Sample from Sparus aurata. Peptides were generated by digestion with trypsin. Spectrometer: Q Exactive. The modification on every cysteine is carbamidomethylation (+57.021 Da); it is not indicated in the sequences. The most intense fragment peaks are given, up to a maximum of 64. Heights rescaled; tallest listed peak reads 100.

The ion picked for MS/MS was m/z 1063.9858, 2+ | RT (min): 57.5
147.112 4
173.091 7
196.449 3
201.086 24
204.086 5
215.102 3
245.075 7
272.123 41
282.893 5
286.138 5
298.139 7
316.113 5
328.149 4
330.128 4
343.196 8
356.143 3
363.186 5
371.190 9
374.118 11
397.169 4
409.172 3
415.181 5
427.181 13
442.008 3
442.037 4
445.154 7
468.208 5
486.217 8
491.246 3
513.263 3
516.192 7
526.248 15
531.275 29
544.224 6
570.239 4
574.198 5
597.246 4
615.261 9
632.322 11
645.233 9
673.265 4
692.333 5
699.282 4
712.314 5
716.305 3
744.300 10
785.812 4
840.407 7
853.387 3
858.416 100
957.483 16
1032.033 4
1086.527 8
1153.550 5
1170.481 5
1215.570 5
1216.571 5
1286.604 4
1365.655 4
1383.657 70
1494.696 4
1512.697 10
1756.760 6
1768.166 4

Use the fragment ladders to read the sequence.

The precursor at m/z 1063.9858, charge 2+, has a neutral mass of 2125.957 Da.

From a start of water plus a proton (19.018), the y ions read from the C-terminal end:
y1 147.112: +128.094 = K
y3 363.186: +216.074 = a gap, perhaps D + T, or E + S
y5 531.275: +168.089 = a gap, perhaps A + P
y6 632.322: +101.047 = T
y8 858.416: +226.094 = a gap, perhaps E + P
y9 957.483: +99.067 = V
y10 1086.527: +129.044 = E
y11 1215.570: +129.043 = E
y12 1286.604: +71.034 = A
y13 1383.657: +97.053 = P
y14 1512.697: +129.040 = E
y16 1756.760: +244.063 = a gap, perhaps D + E
From the last y ion to the whole peptide (MH+): 370.20 = an open gap

The b ladder begins at 1.007 (a proton) and is read from the N-terminus:
b2 201.086: +200.079 = a gap, perhaps A + E
b3 272.123: +71.037 = A
b4 371.190: +99.067 = V
b5 486.217: +115.027 = D
b6 615.261: +129.044 = E
b7 744.300: +129.039 = E
b(n) 1170.481: +426.181 = an open gap

Reading, N- to C-terminus: {200.079}AVDEEPAEEV{226.094}T{168.089}{216.074}K (unresolved stretches are given as masses).

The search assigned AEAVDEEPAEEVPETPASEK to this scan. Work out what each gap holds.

200.079 Da is AE, whose residues add up to 200.080.
226.094 Da is PE, whose residues add up to 226.095.
168.089 Da is PA, whose residues add up to 168.090.
216.074 Da is SE, whose residues add up to 216.075.
The peptide's calculated mass is 2125.954 Da.

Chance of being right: 0.99
Matched peaks: 858.416: y(8), 1383.657: y(13), 272.123: b(3), 531.275: y(5), 201.086: b(2), 957.483: y(9), 526.248: int PAEEV, 427.181: int EEPA, 632.322: y(6), 374.118: int DEE, 1512.697: y(14), 744.300: b(7), 371.190: b(4), 615.261: b(6), 486.217: b(5), 343.196: a(4), 1086.527: y(10), 298.139: int EPA, 840.407: y(8)-H2O, 245.075: int DE, 173.091: a(2), 1756.760: y(16), 286.138: int AVD, 415.181: int EAVD, 363.186: y(3), 1170.481: b(11), 468.208: b(5)-H2O, 692.333: y(13)²⁺, 1216.571: y(11)+i, 1215.570: y(11), 1494.696: y(14)-H2O, 597.246: b(6)-H2O, 1365.655: y(13)-H2O, 1286.604: y(12), 330.128: int AEE, 147.112: y(1), 328.149: int PET, 215.102: int VD, 356.143: int EEP, 716.305: a(7), 513.263: y(5)-H2O